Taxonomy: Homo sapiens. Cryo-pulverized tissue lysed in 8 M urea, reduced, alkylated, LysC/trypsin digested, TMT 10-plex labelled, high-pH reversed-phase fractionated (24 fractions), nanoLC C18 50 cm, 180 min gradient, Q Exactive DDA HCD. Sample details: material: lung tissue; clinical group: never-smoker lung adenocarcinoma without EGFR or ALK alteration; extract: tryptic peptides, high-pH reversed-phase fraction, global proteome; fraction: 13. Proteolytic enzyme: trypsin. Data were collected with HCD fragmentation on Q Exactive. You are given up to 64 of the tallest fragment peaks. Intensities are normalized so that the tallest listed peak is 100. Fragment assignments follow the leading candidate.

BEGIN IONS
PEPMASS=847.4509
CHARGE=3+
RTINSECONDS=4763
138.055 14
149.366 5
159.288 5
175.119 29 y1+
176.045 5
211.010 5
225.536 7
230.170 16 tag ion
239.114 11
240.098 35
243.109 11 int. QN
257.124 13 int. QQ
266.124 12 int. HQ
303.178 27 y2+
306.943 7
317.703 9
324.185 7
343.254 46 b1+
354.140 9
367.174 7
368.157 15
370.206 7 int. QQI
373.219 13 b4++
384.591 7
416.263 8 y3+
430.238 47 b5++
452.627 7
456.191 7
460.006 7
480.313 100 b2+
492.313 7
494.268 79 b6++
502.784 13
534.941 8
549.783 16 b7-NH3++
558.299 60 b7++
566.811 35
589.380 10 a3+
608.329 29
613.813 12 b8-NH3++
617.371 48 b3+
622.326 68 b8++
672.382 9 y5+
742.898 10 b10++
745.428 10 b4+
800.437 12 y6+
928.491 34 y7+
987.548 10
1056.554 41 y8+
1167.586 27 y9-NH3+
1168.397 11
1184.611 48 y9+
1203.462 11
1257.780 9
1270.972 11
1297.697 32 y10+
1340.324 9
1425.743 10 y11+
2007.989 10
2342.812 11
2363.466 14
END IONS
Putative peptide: [TMT6plex]-LHHQNQQQIQQQQQQLQR (secure)
Mods: a TMT 6/10/11-plex tag on the N-terminus
Elemental formula: C103[13C]4H175N38[15N]O33
Cleavages seen: 16 of 17
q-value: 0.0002
Precursor neutral mass: 2539.331 Da
Order not shown by the fragments: none